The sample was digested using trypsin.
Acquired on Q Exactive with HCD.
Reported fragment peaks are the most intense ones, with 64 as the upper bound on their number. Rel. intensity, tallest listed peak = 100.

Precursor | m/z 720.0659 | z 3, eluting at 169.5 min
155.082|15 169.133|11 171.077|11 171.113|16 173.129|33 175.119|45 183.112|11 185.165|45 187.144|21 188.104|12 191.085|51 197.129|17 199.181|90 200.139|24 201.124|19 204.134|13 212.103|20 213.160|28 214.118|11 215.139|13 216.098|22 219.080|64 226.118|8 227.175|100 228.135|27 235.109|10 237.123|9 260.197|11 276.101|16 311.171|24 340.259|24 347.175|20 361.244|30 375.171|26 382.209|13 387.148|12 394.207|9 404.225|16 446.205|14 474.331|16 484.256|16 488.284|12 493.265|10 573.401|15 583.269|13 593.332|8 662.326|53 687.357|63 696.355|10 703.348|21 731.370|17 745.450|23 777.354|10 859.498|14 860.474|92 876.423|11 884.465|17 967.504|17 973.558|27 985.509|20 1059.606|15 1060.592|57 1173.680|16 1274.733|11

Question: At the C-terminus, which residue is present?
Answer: Lysine (K).

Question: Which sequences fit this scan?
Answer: M(ox)AGVAKPNVTISIN(deam)GDVITIK (high, 99%)

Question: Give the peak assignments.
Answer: y2 (260.197), y3 (361.244), y4 (474.331), y5 (573.401), y7 (745.450), y8 (860.474), y9 (973.558), y10 (1060.592), y11 (1173.680), y12 (1274.733), b2 (219.080), b3 (276.101), b4 (375.171), b5 (446.205), b9 (884.465), b10 (985.509), b10++ (493.265), b2-CH4SO (155.082), b3-CH4SO (212.103), b4-CH4SO (311.171), b5-CH4SO (382.209), b10-H2O (967.504), b10-H2O++ (484.256), a2 (191.085), a4 (347.175), internal AGV (228.135)

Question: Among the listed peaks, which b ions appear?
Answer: b2, b3, b4, b5, b9 and b10.